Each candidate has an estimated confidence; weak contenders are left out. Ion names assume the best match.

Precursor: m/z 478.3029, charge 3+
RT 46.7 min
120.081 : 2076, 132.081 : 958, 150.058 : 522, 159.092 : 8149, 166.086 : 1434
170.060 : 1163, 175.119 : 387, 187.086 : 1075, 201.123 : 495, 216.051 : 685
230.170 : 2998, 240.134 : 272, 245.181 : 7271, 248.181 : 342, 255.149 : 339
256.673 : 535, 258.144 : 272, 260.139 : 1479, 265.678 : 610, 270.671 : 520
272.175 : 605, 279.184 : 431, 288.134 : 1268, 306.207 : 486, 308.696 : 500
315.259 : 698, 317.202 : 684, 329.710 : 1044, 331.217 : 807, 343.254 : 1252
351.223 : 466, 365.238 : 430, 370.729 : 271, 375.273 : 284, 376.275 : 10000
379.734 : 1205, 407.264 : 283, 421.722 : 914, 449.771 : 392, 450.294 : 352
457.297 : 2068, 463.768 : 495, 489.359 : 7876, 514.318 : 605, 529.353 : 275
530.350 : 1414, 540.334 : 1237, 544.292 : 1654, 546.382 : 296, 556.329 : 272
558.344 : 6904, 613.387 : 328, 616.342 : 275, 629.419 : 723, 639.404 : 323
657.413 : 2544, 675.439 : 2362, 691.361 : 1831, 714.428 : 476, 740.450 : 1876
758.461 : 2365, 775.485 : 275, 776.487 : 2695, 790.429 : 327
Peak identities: 376.275 = y1; 159.092 = W immonium; 489.359 = y2; 245.181 = y2++; 558.344 = b3; 230.170 = cleaved tag; 776.487 = y4; 657.413 = b4; 758.461 = b5; 675.439 = y3; 457.297 = b2; 740.450 = b5-H2O; 260.139 = internal TW-CO; 530.350 = a3; 288.134 = internal TW; 343.254 = b1; 540.334 = b3-H2O; 329.710 = y3-NH3++; 629.419 = a4; 315.259 = a1; 201.123 = internal TV; 639.404 = b4-H2O
Proposed peptide: [TMT6plex]-INTVTWLK[TMT6plex]
Match confidence: firm, 99%
Next best: -
Mods: a TMT 6/10/11-plex tag on the N-terminus and a TMT 6/10/11-plex tag on K8
Molecular formula: C62[13C]8H115N13[15N]2O16
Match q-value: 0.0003
Order taken from the database: none

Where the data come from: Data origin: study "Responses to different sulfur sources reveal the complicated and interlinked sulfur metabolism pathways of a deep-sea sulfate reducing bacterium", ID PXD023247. Biological source: Oceanidesulfovibrio marinus. Sample details: run type: fraction series; strain: CS1; material: cells. Protease: trypsin. Instrument = Q Exactive Plus; fragmentation = HCD.